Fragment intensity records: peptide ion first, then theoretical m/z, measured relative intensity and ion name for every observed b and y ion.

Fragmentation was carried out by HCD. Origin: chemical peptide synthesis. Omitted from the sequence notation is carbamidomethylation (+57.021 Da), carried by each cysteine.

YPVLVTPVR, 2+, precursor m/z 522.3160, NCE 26
175.119 3 y1
261.123 31 b2
274.187 1 y2
286.182 1 y5^2
342.724 1 y6^2
360.192 21 b3
371.240 8 y3
392.258 3 y7^2
440.784 100 y8^2
472.288 29 y4
473.276 15 b4
571.356 45 y5
572.344 12 b5
673.392 1 b6
684.440 52 y6
783.509 36 y7
869.513 1 b8
880.561 6 y8

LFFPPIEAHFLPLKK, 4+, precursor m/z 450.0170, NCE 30
147.113 22 y1
243.176 1 y4^2
261.160 49 b2
275.208 15 y2
299.718 1 y5^2
388.292 3 y3
408.228 13 b3
431.596 15 y11^3
441.782 12 y7^2
463.947 69 y12^3
477.300 12 y8^2
485.345 47 y4
505.281 14 b4
541.821 23 y9^2
598.429 9 y5
602.334 10 b5
646.890 100 y11^2
695.416 40 y12^2
745.497 17 y6
882.556 7 y7
953.593 7 y8
1082.636 9 y9

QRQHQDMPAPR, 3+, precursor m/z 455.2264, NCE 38
175.119 53 y1
220.634 9 y4^2
272.172 30 y2
275.646 18 b4^2
285.167 9 b2
339.675 7 b5^2
343.209 9 y3
397.189 37 b6^2
440.262 100 y4
550.284 35 b4
571.302 43 y5
793.370 7 b6
814.388 7 y7

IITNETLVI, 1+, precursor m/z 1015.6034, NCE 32
227.175 93 b2
328.223 63 b3
442.266 24 b4
571.309 100 b5
672.356 98 b6
785.440 26 b7

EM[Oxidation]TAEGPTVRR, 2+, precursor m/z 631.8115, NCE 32
175.119 48 y1
277.085 15 b2
314.698 2 y5^2
331.220 2 y2
343.209 100 y6^2
378.133 9 b3
407.730 6 y7^2
443.249 20 y8^2
449.170 7 b4
493.773 28 y9^2
567.290 45 y10^2
578.213 8 b5
628.389 8 y5
685.410 55 y6
814.453 12 y7
885.490 4 y8
986.538 12 y9
1088.504 10 b10

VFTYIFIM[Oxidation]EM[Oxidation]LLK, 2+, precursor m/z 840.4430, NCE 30
147.113 19 y1
247.144 86 b2
260.197 16 y2
348.192 67 b3
373.281 8 y3
511.255 14 b4
520.316 15 y4
528.777 6 y8^2
624.339 10 b5
649.359 14 y5
771.408 5 b6
796.394 39 y6
909.478 39 y7
1056.547 100 y8
1169.631 39 y9
1332.694 13 y10
1433.742 13 y11

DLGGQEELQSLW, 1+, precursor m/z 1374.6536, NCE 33
205.097 23 y1
229.118 21 b2
286.140 16 b3
318.181 11 y2
343.161 19 b4
471.220 56 b5
533.272 7 y4
600.262 70 b6
646.356 3 y5
729.305 100 b7
842.389 56 b8
970.448 13 b9
1057.480 11 b10

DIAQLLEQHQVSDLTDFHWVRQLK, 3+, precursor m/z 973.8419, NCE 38
147.113 24 y1
229.118 100 b2
300.155 53 b3
428.214 28 b4
544.357 23 y4
643.425 22 y5
829.504 47 y6
966.563 31 y7
1005.021 20 y16^2
1113.632 28 y8
1228.659 16 y9
1329.706 24 y10
1442.790 21 y11
1644.849 18 y13
1743.918 14 y14